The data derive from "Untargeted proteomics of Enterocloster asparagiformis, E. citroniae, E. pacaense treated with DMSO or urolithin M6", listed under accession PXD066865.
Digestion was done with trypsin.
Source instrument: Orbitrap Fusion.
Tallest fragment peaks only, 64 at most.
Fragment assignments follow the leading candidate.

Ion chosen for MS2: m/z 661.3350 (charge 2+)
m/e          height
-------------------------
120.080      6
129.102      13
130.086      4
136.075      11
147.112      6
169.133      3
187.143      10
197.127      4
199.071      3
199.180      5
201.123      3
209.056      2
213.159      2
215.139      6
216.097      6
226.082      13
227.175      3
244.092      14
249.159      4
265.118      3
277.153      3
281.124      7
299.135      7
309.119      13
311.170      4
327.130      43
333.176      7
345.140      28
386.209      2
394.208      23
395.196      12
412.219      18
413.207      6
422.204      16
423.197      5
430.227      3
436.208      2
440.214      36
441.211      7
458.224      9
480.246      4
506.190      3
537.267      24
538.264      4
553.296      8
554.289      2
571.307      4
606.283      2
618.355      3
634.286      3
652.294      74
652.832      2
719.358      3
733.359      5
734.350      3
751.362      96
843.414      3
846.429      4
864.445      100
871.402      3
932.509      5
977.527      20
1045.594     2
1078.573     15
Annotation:
| m/z | ion |
|---|---|
| 147.112 | y1 |
| 333.176 | y3 |
| 480.246 | y4 |
| 537.267 | y5 |
| 652.294 | y6 |
| 751.362 | y7 |
| 864.445 | y8 |
| 977.527 | y9 |
| 1078.573 | y10 |
| 244.092 | b2 |
| 345.140 | b3 |
| 458.224 | b4 |
| 571.307 | b5 |
| 129.102 | y1-H2O |
| 130.086 | y1-NH3 |
| 634.286 | y6-H2O |
| 733.359 | y7-H2O |
| 846.429 | y8-H2O |
| 226.082 | b2-H2O |
| 327.130 | b3-H2O |
| 440.214 | b4-H2O |
| 553.296 | b5-H2O |
| 554.289 | b5-NH3 |
| 216.097 | a2 |
| 430.227 | a4 |
| 187.143 | int TI-CO |
| 197.127 | int TI-H2O |
| 199.180 | int II-CO |
| 213.159 | int IV |
| 215.139 | int TI |
| 227.175 | int II |
| 120.080 | immonium F |
ID: ENTIIVDGFGEK
Conf.: 99%
Modified residues: none
Explained intensity: 75%
Source protein: Chaperonin GroEL (groL, C0CXN0)
Species: [Clostridium] asparagiforme
Observed mass: 1320.655 Da
Order not fixed by the main ion series: E1-N2, G10-E11